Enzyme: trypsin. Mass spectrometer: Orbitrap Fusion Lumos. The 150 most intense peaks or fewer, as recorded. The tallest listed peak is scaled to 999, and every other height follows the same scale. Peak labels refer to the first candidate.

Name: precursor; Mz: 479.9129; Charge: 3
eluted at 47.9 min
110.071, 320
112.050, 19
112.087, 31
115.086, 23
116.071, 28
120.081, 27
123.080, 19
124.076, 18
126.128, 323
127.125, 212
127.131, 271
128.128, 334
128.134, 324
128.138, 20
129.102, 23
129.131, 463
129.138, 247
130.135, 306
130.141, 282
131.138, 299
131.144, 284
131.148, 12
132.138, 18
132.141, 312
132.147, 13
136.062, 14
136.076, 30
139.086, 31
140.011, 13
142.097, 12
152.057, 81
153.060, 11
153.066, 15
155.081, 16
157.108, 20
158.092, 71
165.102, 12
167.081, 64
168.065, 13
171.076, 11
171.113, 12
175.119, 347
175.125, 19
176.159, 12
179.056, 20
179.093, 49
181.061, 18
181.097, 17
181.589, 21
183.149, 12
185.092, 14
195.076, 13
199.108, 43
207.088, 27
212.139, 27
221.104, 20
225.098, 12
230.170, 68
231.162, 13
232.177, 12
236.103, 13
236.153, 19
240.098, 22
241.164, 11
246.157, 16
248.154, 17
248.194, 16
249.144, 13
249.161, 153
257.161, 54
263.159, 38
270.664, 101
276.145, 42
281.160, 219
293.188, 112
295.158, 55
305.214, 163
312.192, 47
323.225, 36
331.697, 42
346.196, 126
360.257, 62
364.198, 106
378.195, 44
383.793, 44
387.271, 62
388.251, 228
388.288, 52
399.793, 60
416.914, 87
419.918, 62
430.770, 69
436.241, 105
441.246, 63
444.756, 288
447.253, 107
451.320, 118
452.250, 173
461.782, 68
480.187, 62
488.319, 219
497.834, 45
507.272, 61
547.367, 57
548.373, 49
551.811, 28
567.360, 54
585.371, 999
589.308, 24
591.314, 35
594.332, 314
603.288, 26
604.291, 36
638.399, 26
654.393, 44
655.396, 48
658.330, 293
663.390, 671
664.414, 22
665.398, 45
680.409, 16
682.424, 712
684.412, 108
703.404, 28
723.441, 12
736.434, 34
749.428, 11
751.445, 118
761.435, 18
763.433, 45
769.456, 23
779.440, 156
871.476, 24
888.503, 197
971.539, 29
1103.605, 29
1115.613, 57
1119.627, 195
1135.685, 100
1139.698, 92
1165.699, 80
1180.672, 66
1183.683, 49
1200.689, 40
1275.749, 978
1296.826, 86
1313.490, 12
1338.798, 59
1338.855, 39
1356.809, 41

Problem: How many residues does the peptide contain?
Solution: It has 9 residues.

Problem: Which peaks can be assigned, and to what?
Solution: 110.071 immonium H, 112.087 immonium R-NH3, 126.128 tag reporter, 127.125 tag reporter, 127.131 tag reporter, 128.128 tag reporter, 128.134 tag reporter, 128.138 tag reporter, 129.131 tag reporter, 129.138 tag reporter, 130.135 tag reporter, 130.141 tag reporter, 131.138 tag reporter, 131.144 tag reporter, 131.148 tag reporter, 132.138 tag reporter, 132.141 tag reporter, 132.147 tag reporter, 157.108 y1-H2O, 158.092 y1-NH3, 175.119 y1, 236.153 y4-NH3++, 257.161 y2-NH3, 293.188 y5++, 295.158 b2++, 305.214 cleaved tag, 312.192 int. PTI, 378.195 b4-H3PO4++, 387.271 y3, 444.756 y8-H3PO4++, 447.253 parent-H3PO4+++, 452.250 b1, 488.319 y4, 567.360 y5-H2O, 585.371 y5, 589.308 b2, 658.330 b3-H3PO4, 664.414 y6-H2O, 665.398 y6-NH3, 682.424 y6, 751.445 y7-H3PO4, 888.503 y8-H3PO4

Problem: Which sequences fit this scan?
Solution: [+304.2071]-M[+15.9949]HS[+79.9663]PPTIVR
Conf.: secure

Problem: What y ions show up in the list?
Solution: y1, y3, y4, y5 and y6.

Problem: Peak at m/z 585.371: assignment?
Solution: The signal at m/z 585.371 is annotated y5: the last 5 residues (PTIVR), charge 1+.

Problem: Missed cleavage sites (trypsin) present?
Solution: None present.

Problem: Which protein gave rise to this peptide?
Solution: Microtubule-associated serine/threonine-protein kinase 4 (Mast4, Q811L6), residues 1415 to 1423.